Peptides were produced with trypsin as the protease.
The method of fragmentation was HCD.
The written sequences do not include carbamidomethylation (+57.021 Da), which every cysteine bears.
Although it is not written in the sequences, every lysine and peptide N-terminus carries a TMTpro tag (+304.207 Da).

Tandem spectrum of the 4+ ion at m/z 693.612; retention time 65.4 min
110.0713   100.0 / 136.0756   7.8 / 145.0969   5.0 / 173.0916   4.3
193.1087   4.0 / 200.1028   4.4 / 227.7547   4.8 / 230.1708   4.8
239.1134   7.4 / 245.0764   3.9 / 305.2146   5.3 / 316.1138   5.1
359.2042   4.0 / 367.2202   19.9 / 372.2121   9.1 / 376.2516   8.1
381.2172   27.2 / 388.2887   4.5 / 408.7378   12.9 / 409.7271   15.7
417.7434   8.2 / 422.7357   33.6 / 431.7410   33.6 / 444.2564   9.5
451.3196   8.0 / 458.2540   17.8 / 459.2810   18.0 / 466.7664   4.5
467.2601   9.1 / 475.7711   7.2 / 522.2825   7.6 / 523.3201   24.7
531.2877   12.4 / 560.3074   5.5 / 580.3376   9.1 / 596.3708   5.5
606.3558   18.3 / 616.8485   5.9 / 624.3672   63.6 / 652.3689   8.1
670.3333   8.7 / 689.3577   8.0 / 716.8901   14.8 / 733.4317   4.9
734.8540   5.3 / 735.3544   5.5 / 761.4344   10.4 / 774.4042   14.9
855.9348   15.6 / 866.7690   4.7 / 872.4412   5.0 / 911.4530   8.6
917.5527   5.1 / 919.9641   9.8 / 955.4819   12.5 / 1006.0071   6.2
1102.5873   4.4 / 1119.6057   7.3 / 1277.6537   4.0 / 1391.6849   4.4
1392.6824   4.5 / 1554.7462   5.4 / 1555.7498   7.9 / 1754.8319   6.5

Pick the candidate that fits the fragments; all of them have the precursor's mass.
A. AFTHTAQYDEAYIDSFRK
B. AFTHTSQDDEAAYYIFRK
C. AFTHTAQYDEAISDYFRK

Best fit: C
Per candidate, the matched b and y ions number 19 for A, 9 for B and 22 for C.

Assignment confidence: firm
Fragment matches: immonium H = 110.0713; immonium Y = 136.0756; int. TA-28 = 145.0969; int. TA = 173.0916; int. AQ = 200.1028; int. TH = 239.1134; int. DE = 245.0764; whole tag = 305.2146; int. DEA = 316.1138; b4-18^2+ = 372.2121; b1 = 376.2516; b4^2+ = 381.2172; b5-18^2+ = 422.7357; b5^2+ = 431.7410; y1 = 451.3196; b6-18^2+ = 458.2540; y4^2+ = 459.2810; b6^2+ = 467.2601; b7-18^2+ = 522.2825; b2 = 523.3201; b7^2+ = 531.2877; y6^2+ = 560.3074; a3 = 596.3708; b3-18 = 606.3558; y7^2+ = 616.8485; b3 = 624.3672; y8^2+ = 652.3689; b9^2+ = 670.3333; parent-17^4+ = 689.3577; y9^2+ = 716.8901; b10^2+ = 734.8540; b10^2+ iso1 = 735.3544; y10^2+ = 774.4042; y11^2+ = 855.9348; y12-17^2+ = 911.4530; y4 = 917.5527; y12^2+ = 919.9641; y13^2+ = 955.4819; y14^2+ = 1006.0071; y6-17 = 1102.5873; y6 = 1119.6057